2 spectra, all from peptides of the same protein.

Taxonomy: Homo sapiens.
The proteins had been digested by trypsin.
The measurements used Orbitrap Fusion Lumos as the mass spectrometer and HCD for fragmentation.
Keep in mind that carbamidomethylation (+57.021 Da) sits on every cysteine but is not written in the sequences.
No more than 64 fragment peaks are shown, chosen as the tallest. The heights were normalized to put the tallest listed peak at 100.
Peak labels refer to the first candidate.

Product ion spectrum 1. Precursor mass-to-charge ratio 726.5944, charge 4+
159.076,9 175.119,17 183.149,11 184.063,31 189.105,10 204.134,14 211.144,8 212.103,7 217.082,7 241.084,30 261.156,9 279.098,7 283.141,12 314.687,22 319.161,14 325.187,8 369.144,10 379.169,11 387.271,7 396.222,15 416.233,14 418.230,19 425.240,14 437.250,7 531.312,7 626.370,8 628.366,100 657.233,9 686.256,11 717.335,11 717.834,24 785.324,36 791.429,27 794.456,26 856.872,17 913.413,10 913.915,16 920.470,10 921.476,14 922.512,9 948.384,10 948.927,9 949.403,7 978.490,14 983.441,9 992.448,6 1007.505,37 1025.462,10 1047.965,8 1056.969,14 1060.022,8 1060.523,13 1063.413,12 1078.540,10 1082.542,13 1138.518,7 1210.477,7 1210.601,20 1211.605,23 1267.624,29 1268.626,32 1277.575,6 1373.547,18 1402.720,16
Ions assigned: 628.366 -> y(6), 1007.505 -> y(9), 785.324 -> b(7), 791.429 -> y(7), 314.687 -> y(6)++, 418.230 -> y(4), 1373.547 -> b(11), 856.872 -> b(14)++, 913.915 -> b(15)++ M+1, 1402.720 -> y(13), 396.222 -> y(7)++, 978.490 -> y(17)++, 425.240 -> int PIVD, 204.134 -> y(2), 1056.969 -> b(18)++, 319.161 -> y(3), 1060.523 -> y(10)-H2O, 1063.413 -> b(9), 183.149 -> int PI-CO, 686.256 -> b(6), 379.169 -> b(4)-CH4SO, 920.470 -> y(8), 913.413 -> b(15)++, 948.384 -> b(8), 1078.540 -> y(10), 983.441 -> b(17)-H2O++, 948.927 -> b(16)++, 159.076 -> b(2), 1060.022 -> y(18)++, 211.144 -> int PI, 1047.965 -> b(18)-H2O++, 325.187 -> int PNL, 217.082 -> int SE, 531.312 -> y(5), 212.103 -> int PN, 279.098 -> int YD, 1210.477 -> b(10), 992.448 -> b(17)++
Suggested sequence: GTHM(ox)ENVYDFYKPNLASEYPIVDGK (prob. 99%)

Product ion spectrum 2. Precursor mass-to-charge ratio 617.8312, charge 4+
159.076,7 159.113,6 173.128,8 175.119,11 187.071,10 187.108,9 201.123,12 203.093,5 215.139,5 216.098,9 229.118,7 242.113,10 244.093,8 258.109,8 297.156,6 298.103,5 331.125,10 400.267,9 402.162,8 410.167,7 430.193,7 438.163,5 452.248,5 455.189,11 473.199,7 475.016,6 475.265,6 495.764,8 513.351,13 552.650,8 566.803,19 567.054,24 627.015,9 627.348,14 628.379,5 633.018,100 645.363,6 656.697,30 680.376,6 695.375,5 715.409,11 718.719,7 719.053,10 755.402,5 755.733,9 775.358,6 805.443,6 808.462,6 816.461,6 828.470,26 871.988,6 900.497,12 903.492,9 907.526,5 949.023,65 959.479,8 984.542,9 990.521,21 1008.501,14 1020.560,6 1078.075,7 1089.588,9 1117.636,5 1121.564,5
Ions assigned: 633.018 -> y(18)+++, 949.023 -> y(18)++, 656.697 -> y(19)+++, 828.470 -> y(15)++, 990.521 -> y(9), 513.351 -> y(4), 900.497 -> y(17)++, 201.123 -> int LD-CO, 715.409 -> y(6), 175.119 -> y(1), 187.071 -> int DA, 331.125 -> int SQD, 719.053 -> y(21)+++ M+1, 242.113 -> int PGS, 216.098 -> int SQ, 400.267 -> y(3), 187.108 -> b(2), 903.492 -> y(8), 1089.588 -> y(10), 984.542 -> y(19)++, 244.093 -> int QD, 258.109 -> int DAA, 552.650 -> y(15)+++, 495.764 -> y(9)++, 402.162 -> int SQDA, 159.076 -> int DA-CO, 718.719 -> y(21)+++, 229.118 -> int LD, 430.193 -> b(4), 871.988 -> y(16)++, 159.113 -> a(2), 816.461 -> y(7), 680.376 -> y(20)+++, 297.156 -> b(3)-H2O, 628.379 -> y(5), 452.248 -> y(8)++
Suggested sequence: VSQDAAPGSPLDKLVSSTSDLPKR (prob. 99%)

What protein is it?
Hydroxymethylglutaryl-CoA synthase, mitochondrial (HMGCS2, P54868).

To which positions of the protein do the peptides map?
GTHMENVYDFYKPNLASEYPIVDGK (232-256), VSQDAAPGSPLDKLVSSTSDLPKR (425-448).

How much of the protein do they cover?
covered=49; length=508 residues; coverage=10%